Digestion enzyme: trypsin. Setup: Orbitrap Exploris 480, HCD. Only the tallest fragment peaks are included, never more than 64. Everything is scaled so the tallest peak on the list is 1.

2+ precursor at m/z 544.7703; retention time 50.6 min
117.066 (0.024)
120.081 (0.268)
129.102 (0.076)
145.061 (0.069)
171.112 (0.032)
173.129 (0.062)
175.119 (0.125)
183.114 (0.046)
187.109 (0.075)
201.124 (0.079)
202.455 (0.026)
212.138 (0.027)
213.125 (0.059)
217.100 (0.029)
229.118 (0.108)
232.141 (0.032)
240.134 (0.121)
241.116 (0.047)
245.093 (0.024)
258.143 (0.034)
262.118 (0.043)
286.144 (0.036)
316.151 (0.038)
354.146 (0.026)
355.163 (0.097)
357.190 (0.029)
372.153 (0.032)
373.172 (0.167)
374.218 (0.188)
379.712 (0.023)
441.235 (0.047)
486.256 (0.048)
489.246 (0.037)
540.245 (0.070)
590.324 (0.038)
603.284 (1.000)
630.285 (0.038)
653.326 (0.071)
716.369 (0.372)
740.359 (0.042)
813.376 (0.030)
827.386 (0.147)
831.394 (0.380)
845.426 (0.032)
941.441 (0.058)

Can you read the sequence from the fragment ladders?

The precursor appears at m/z 544.7703 with charge 2+; its neutral mass is 1087.526 Da.

y ladder, read from the C-terminal end, beginning with water plus a proton (19.018):
y1 175.119: +156.101 = R
y2 232.141: +57.022 = G
y4 374.218: +142.077 = a mass that would fit A + A
y5 489.246: +115.028 = D
y? 603.284: +114.038 = a mass that would fit N, or G + G
y? 716.369: +113.085 = L/I
y? 831.394: +115.025 = D
End of the y ladder to MH+: 257.14 = a gap consistent with E + K, or R + T

b series | from N-terminus | start H+ (1.007):
b2 145.061: +144.054 = a gap consistent with G + S
b3 258.143: +113.082 = L/I
b4 373.172: +115.029 = D
b5 486.256: +113.084 = L/I

Reading, N- to C-terminus: [144.054]LDL[114.038]D[142.077]GR (unresolved stretches are given as masses). Any L could be I.

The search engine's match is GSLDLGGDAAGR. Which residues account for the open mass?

144.054 Da is GS, whose residues add up to 144.053.
114.038 Da is GG, whose residues add up to 114.043.
142.077 Da is AA, whose residues add up to 142.074.
Total: 1087.526 Da calculated, 1087.526 Da from the precursor.

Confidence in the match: 99%
Interpreted peaks: y1 = 175.119, y2 = 232.141, y4 = 374.218, y5 = 489.246, y7 = 603.284, y8 = 716.369, y9 = 831.394, b2 = 145.061, b3 = 258.143, b4 = 373.172, b5 = 486.256, y4-17 = 357.190, y9-18 = 813.376, b3-18 = 240.134, b4-18 = 355.163, a2 = 117.066, int. LG = 171.112, int. SL-28 = 173.129, int. SL-18 = 183.114, int. SL = 201.124, int. LD = 229.118, int. SLD = 316.151